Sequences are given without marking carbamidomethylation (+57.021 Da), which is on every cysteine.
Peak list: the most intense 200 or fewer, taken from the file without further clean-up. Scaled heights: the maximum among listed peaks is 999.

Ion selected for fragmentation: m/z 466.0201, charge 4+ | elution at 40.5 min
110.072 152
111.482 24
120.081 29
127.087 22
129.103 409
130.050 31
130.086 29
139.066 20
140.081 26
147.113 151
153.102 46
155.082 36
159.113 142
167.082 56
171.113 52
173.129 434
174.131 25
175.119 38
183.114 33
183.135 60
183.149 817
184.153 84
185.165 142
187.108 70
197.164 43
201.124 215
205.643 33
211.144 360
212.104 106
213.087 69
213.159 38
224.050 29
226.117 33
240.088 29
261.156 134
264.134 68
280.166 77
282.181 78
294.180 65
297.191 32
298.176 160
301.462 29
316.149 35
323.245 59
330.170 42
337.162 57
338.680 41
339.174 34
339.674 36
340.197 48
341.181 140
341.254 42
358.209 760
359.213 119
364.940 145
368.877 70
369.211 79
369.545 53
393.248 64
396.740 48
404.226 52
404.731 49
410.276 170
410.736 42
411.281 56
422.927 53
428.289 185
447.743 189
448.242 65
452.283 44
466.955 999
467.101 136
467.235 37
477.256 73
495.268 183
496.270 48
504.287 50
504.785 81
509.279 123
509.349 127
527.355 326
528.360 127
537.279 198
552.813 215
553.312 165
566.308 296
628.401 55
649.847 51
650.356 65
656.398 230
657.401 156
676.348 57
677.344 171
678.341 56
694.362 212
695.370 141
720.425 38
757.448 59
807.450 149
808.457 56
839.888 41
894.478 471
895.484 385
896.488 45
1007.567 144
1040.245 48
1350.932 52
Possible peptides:
1. KVLSVETPLSIQAHPNK (0.99)
Monoisotopic mass: 1860.0469 Da
Precursor mass error: +2.4 ppm
Share of listed intensity explained: 68%
Bonds covered: 14 of 16
Protein: Mannose-6-phosphate isomerase (MPI, P34949)
Position in protein: 99-115
Protein's organism: Homo sapiens
Neutral mass: 1860.051 Da
Peak annotations:
110.072  imm(H)
129.103  y(1)-H2O+
130.086  y(1)-NH3+
147.113  y(1)+
159.113  SV-CO internal
173.129  LS-CO internal
174.131  LS-CO internal isotope
183.114  LS-H2O internal
185.165  VL-CO internal
187.108  SV internal
201.124  LS internal
205.643  b(4)-H2O++
211.144  b(2)-NH3+
212.104  PN internal
213.159  VL internal
261.156  y(2)+
280.166  PLS-H2O internal
298.176  PLS internal
316.149  SVE internal
323.245  b(3)-H2O+
337.162  QAH internal
339.174  y(6)-NH3++
340.197  y(3)-H2O+
341.181  y(3)-NH3+
341.254  b(3)+
358.209  y(3)+
359.213  y(3)+ isotope
368.877  y(10)+++
369.211  y(10)+++ isotope
369.545  y(10)+++ 2nd isotope
404.226  y(7)++
404.731  y(7)++ isotope
410.276  b(4)-H2O+
411.281  b(4)-H2O+ isotope
428.289  b(4)+
447.743  y(8)++
448.242  y(8)++ isotope
477.256  y(4)-H2O+
495.268  y(4)+
496.270  y(4)+ isotope
504.287  y(9)++
509.349  b(5)-H2O+
527.355  b(5)+
528.360  b(5)+ isotope
552.813  y(10)++
553.312  y(10)++ isotope
566.308  y(5)+
628.401  a(6)+
656.398  b(6)+
657.401  b(6)+ isotope
677.344  y(6)-NH3+
678.341  y(6)-NH3+ isotope
694.362  y(6)+
695.370  y(6)+ isotope
757.448  b(7)+
807.450  y(7)+
808.457  y(7)+ isotope
894.478  y(8)+
895.484  y(8)+ isotope
896.488  y(8)+ 2nd isotope
1007.567  y(9)+

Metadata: The specimen is from Homo sapiens. The peptide ions were fragmented by HCD.